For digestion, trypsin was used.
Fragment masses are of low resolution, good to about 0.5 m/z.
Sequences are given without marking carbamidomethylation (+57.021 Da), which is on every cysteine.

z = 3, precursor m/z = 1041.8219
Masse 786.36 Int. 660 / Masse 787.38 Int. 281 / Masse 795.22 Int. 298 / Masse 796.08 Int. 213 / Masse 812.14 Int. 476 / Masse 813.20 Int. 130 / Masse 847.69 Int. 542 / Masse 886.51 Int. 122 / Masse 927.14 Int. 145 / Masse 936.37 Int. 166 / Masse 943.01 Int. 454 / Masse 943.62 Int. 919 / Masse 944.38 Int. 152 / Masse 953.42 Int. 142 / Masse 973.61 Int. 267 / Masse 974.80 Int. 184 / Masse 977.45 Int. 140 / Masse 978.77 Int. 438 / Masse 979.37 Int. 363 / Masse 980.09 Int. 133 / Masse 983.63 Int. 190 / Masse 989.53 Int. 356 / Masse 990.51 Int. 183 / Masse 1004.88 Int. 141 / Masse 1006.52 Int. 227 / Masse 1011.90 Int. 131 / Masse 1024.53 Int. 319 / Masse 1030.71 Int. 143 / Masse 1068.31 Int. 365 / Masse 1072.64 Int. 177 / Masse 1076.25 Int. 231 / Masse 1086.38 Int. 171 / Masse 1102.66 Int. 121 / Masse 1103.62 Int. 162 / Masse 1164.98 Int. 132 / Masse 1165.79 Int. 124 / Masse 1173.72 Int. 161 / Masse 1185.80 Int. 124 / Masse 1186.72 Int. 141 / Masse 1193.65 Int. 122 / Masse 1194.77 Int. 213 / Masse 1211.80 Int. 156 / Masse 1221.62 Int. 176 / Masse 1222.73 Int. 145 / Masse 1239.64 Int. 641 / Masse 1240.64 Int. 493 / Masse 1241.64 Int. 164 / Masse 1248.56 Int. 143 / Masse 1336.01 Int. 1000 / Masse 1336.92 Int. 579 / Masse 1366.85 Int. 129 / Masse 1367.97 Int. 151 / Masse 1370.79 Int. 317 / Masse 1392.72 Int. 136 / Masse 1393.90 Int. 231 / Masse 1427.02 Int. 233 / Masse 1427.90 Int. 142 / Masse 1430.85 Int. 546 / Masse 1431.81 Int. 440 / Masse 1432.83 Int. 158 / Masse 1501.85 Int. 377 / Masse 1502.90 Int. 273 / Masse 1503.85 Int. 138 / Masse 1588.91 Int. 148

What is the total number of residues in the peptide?
Number of residues: 28.

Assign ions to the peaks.
886.51: y7+; 973.61: y8+; 1072.64: y9+; 1430.85: y12+; 1501.85: y13+; 943.01: y17++; 1011.90: y18++; 1068.31: y19++; 1336.01: y23++; 989.53: b9+; 1102.66: b10+; 1239.64: b11+; 812.14: b15++; 847.69: b16++; 1076.25: b20++; 1427.02: b26++; 1221.62: b11-H2O+; 974.80: y8+ 13C; 990.51: b9+ 13C; 1222.73: b11-H2O+ 13C; 1240.64: b11+ 13C; 1431.81: y12+ 13C; 1502.90: y13+ 13C

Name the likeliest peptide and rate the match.
GTASHPWHDLHPGNDAPNFVSCVIEIPR
Assignment confidence: high

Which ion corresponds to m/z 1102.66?
m/z 1102.66: b10+, the first 10 residues (GTASHPWHDL), charge 1+.

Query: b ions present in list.
b9, b10, b11, b15, b16, b20 and b26.